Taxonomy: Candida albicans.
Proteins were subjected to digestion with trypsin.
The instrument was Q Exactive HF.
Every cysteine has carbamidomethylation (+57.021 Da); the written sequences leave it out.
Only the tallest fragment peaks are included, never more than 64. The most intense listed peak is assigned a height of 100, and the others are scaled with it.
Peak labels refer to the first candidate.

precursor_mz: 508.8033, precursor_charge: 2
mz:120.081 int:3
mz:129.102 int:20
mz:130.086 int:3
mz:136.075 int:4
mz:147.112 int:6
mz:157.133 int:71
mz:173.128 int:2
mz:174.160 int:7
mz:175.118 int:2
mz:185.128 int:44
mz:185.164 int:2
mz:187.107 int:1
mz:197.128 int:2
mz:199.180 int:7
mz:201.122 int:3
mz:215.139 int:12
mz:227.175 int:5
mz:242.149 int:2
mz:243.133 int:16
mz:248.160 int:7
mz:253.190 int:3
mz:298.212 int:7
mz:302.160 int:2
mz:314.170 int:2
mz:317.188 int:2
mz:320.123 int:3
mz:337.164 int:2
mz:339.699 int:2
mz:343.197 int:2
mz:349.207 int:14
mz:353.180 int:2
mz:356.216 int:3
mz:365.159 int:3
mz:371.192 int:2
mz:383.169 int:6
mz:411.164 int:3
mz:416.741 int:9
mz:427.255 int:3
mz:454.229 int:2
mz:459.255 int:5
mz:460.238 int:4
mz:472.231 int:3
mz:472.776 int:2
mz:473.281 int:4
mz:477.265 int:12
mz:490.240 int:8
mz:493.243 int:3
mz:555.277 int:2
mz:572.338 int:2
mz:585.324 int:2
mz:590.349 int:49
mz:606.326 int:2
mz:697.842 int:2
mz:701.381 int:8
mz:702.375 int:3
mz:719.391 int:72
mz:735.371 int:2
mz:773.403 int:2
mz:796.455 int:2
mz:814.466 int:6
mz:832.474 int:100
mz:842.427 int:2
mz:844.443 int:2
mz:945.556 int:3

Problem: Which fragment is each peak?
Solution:
- 147.11: y1 +K
- 248.16: y2 +T
- 349.21: y3 +T
- 477.27: y4 +Q
- 590.35: y5 +L
- 719.39: y6 +E
- 832.47: y7 +L
- 416.74: y7++
- 945.56: y8 +L
- 473.28: y8++
- 185.13: b2 +AL
- 298.21: b3 +L
- 427.26: b4 +E
- 129.10: y1-H2O
- 130.09: y1-NH3
- 459.26: y4-H2O
- 460.24: y4-NH3
- 572.34: y5-H2O
- 701.38: y6-H2O
- 814.47: y7-H2O
- 157.13: a2
- 199.18: internal-LL-CO
- 215.14: internal-LE-CO
- 227.18: internal-LL
- 242.15: internal-LQ
- 243.13: internal-LE
- 343.20: internal-LQT
- 353.18: internal-ELQ-H2O
- 356.22: internal-LLE
- 371.19: internal-ELQ

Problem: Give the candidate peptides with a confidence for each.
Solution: ALLELQTTK 99%

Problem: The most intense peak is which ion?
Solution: m/z 832.474 = y7; the last 7 residues (LELQTTK), charge 1+.

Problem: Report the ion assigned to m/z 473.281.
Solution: m/z: 473.281 | Ion: y8++ | Description: the last 8 residues (LLELQTTK), charge 2+

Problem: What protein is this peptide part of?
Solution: Elongation factor 2 (EFT2, Q5A0M4), residues 163 to 171.

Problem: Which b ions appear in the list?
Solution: b2, b3 and b4.